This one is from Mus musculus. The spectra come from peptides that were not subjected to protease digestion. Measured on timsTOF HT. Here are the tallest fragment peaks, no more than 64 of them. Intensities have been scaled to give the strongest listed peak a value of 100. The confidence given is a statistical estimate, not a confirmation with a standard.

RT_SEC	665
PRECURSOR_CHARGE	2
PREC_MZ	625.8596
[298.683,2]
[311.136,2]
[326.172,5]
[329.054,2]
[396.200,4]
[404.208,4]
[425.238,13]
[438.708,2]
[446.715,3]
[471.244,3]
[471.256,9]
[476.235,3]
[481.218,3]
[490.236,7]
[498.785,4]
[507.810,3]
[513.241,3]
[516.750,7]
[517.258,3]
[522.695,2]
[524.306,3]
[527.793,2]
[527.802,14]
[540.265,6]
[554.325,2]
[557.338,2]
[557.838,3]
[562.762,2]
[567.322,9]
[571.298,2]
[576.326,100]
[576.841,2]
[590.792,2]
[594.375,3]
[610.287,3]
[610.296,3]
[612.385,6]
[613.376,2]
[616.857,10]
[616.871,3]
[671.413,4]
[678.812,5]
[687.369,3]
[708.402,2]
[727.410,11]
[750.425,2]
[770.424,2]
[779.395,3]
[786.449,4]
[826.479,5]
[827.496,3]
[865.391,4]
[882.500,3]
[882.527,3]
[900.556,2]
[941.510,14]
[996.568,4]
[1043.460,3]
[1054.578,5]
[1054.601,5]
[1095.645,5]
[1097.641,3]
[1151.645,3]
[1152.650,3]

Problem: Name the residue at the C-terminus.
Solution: Histidine [H].

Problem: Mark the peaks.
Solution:
612.385 → y(5)
727.410 → y(6) +D
826.479 → y(7) +V
941.510 → y(8) +D
471.256 → y(8)++
1054.578 → y(9) +I
527.802 → y(9)++
1151.645 → y(10) +P
576.326 → y(10)++
425.238 → b(4)
524.306 → b(5) +V
996.568 → b(9)
498.785 → b(9)++
1095.645 → b(10) +V
594.375 → y(5)-H2O
567.322 → y(10)-H2O++
616.857 → precursor-H2O++
326.172 → internal PID
540.265 → internal PIDVD
1152.650 → y(10) 13C

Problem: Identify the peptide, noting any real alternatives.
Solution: VPIDVDKTKVH (high)

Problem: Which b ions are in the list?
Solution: b4, b5, b9 and b10.